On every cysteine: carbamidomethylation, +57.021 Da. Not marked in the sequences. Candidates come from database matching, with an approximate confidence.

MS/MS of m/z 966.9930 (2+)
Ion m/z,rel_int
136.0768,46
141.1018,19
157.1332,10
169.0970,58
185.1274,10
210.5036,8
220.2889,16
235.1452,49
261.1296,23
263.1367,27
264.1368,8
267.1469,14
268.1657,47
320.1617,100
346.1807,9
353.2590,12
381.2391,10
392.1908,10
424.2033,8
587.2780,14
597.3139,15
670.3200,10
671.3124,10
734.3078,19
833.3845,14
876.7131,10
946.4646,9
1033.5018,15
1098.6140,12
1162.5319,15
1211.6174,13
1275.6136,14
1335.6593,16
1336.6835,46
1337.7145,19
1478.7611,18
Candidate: VYGAPAVIESLVM(+15.99)YYNK, 99%
Molecular formula: C90H137N19O26S
Calculated monoisotopic mass: 1931.9703 Da
Error: +0.6 ppm
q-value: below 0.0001
Species: Streptococcus pneumoniae
Observed mass: 1931.971 Da
Residues whose order the peaks leave open: V1-Y2, A4-V7, Y14-K17
Peak annotations: 587.2780 is y_4, 734.3078 is y_5, 833.3845 is y_6, 946.4646 is y_7, 1033.5018 is y_8, 1162.5319 is y_9, 1275.6136 is y_10, 263.1367 is b_2, 320.1617 is b_3, 1211.6174 is y_10-64, 235.1452 is a_2, 141.1018 is AP-28 internal, 169.0970 is AP internal, 268.1657 is PAV internal, 136.0768 is immonium Y

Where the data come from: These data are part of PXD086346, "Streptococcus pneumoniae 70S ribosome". Taxonomy: Streptococcus pneumoniae TIGR4. The study checks for ribosomal protein bL27 and its N-terminal processing in purified 70S ribosomes of Streptococcus pneumoniae. Ribosomes from wild-type TIGR4 are compared with those from a TIGR4 mutant lacking the Prp protease, one run each. Sample conditions: strain: TIGR4; material: purified 70S ribosome; genotype: wild type; extract: in-gel trypsin digest, three gel slices. Proteins were proteolysed with trypsin. Measurements were performed with Q Exactive HF as the instrument.